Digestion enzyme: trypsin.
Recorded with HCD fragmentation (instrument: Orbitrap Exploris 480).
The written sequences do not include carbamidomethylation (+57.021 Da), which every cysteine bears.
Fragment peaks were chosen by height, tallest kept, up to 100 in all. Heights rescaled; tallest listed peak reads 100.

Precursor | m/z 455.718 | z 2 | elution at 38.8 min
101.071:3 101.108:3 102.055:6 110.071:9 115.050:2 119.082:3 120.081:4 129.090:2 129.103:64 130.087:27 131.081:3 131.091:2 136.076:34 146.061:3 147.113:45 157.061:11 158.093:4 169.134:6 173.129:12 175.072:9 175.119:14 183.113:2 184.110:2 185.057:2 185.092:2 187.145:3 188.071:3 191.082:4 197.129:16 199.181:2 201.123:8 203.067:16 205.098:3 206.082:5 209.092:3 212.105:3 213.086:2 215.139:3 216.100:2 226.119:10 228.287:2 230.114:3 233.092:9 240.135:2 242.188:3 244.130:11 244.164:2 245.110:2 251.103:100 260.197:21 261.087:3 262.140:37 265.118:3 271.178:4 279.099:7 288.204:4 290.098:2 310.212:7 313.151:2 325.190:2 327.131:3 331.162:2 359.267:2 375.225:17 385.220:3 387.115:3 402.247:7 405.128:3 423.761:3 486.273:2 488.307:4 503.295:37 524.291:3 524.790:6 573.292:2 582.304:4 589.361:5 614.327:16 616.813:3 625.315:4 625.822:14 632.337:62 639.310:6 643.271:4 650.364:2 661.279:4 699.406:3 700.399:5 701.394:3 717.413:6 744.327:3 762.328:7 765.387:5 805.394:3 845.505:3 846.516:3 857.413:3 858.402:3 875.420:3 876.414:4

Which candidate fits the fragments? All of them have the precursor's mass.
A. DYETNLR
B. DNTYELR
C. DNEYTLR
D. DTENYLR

A fits best. Matched b and y ions per candidate: 6 for A, 2 for B, 2 for C and 2 for D.

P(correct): 98%
Annotated peaks:
Imm-E: 102.055
Imm-Y: 136.076
y1-NH3: 158.093
y1: 175.119
a2: 251.103
b2-H2O: 261.087
y2-NH3: 271.178
b2: 279.099
y2: 288.204
y3-NH3: 385.220
y3: 402.247
y4-NH3: 486.273
y4: 503.295
y5-H2O: 614.327
y5: 632.337
Probable co-eluting peptide: ISDSDKQTILDK, 3+, precursor 454.91. Ions: y1 147.113, b2 201.123, y2 262.140, y3 375.225, y4 488.307, y5 589.361, y6 717.413